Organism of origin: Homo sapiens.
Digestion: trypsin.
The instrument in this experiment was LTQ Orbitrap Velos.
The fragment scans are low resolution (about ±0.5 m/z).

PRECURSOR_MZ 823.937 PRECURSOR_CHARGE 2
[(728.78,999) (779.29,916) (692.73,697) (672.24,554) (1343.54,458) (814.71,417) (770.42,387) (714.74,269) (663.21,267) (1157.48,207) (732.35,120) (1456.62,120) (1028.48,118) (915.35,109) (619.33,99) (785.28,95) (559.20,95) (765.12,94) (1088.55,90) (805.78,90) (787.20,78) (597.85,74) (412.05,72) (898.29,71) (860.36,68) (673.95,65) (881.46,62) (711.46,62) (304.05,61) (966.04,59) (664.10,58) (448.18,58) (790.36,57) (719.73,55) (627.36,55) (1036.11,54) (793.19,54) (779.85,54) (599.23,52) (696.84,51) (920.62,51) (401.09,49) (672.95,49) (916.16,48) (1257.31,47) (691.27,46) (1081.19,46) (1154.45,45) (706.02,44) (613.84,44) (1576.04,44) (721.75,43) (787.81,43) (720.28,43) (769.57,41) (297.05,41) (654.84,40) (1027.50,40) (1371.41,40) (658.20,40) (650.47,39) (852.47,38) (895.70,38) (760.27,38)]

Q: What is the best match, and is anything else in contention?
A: FDPAKLDQIESVITA
Match confidence: 0.99

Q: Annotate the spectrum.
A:
y3 304.05
y6 619.33
y7 732.35
y8 860.36
y10 1088.55
y13^2+ 692.73
b5 559.20
b6 672.24
b7 787.20
b8 915.35
b9 1028.48
b10 1157.48
b12 1343.54
b13 1456.62
b13^2+ 728.78
b14^2+ 779.29
b8-NH3 898.29
b12-H2O^2+ 663.21
b14-H2O^2+ or b7-NH3 770.42
parent-H2O^2+ 814.71
b8 isotope 916.16

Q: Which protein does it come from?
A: Inter-alpha-trypsin inhibitor heavy chain H2 (ITIH2, P19823), residues 533 to 547.

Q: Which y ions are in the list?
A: y3, y6, y7, y8, y10 and y13.

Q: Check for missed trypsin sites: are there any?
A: The number of missed sites is 1: after K5.

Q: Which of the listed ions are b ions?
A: b5, b6, b7, b8, b9, b10, b12, b13 and b14.